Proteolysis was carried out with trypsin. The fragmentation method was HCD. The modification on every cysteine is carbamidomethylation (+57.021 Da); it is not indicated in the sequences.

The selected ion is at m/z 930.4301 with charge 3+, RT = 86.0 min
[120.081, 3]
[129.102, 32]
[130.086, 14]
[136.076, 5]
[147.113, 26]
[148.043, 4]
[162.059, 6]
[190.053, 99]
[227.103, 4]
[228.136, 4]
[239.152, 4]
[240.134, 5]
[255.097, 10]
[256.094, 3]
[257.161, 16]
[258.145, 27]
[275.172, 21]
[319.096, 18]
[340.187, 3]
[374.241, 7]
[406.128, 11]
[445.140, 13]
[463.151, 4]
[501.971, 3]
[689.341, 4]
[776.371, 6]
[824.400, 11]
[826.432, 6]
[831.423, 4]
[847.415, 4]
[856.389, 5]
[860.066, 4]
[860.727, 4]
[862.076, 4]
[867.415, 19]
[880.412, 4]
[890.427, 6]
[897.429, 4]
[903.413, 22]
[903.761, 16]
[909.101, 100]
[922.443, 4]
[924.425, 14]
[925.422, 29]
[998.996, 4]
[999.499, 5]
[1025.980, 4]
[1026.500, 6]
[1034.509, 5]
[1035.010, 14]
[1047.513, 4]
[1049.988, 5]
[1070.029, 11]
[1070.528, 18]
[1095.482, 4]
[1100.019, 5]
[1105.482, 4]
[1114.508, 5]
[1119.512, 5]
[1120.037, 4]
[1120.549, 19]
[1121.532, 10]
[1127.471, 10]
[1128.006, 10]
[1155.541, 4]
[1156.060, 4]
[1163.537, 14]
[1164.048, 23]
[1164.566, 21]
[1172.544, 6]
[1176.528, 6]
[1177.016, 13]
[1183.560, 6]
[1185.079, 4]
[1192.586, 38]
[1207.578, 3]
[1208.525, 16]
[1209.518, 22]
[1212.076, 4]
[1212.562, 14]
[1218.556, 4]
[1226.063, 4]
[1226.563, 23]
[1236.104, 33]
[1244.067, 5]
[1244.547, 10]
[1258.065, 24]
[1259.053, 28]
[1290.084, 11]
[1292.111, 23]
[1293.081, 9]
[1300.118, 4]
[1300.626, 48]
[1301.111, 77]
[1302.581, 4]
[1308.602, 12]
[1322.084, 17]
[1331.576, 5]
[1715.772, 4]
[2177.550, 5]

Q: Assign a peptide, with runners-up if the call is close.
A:
#1 [+42.0106]-M[+15.9949]ESGSTAASEEARSLRECELYVQK (0.99)

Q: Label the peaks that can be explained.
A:
909.101,precursor-CH4SO^3
190.053,b1
1300.626,y23^2
1192.586,y21^2
1236.104,y22^2
129.102,y1-H2O
258.145,y2-NH3
147.113,y1
1258.065,b22^2
1292.111,y23-NH3^2
275.172,y2
1120.549,y19^2
867.415,y23^3
1070.528,y18^2 M+1
319.096,b2
1322.084,b23^2
1208.525,b21^2
257.161,y2-H2O
130.086,y1-NH3
924.425,precursor-H2O^3
445.140,b4-H2O
406.128,b3
1070.029,y18^2
824.400,y22^3
255.097,b2-CH4SO
374.241,y3
826.432,y13^2
162.059,a1
1183.560,y21-H2O^2
1034.509,y17^2
136.076,Y immonium
999.499,y16^2 M+1
922.443,y7-NH3
228.136,int VQ
1155.541,y20-NH3^2
463.151,b4
998.996,y16^2
1207.578,y9-NH3